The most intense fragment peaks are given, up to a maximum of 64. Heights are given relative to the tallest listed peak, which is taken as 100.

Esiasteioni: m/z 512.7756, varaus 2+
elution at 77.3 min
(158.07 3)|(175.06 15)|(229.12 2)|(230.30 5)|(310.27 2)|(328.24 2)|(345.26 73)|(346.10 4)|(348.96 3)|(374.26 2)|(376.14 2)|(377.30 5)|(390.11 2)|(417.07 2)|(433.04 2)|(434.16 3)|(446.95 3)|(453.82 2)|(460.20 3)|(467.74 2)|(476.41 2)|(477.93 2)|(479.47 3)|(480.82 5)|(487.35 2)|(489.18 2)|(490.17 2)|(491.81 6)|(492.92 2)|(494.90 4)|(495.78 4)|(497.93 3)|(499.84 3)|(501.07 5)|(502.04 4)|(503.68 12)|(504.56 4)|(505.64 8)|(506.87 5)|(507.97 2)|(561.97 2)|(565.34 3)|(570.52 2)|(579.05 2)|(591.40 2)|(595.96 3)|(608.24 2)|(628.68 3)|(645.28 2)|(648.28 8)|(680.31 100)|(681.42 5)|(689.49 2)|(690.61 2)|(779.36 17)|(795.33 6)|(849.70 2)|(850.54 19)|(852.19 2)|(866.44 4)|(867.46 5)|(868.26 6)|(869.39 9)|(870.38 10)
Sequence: (+229.16)-FGMDVAR (99%)
PTMs: a TMT 6/10/11-plex tag on the N-terminus | Calculated mass: 1023.5374 Da | Error: -0.8 ppm | Bond coverage: 6 of 6 | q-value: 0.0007
Annotation: 158.07 = y1-NH3, 175.06 = y1, 229.12 = y2-NH3, 328.24 = y3-NH3, 345.26 = y3, 377.30 = b1, 434.16 = b2, 460.20 = y4, 503.68 = precursor-H2O++, 565.34 = b3, 648.28 = y6, 680.31 = b4, 681.42 = b4 isotope, 779.36 = b5, 850.54 = b6

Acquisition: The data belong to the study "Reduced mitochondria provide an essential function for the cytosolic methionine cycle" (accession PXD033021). The material is from Paratrimastix pyriformis. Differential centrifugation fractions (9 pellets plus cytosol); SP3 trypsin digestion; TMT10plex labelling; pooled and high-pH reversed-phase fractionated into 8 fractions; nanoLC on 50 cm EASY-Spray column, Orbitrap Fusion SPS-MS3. The sample: material: cells; tmt channels: differential centrifugation subcellular fractions (LOPIT). Proteolysis was carried out with trypsin. Fragmentation was carried out by CID, with Orbitrap Fusion as the instrument. Expect fragment mass errors of up to 0.5 m/z.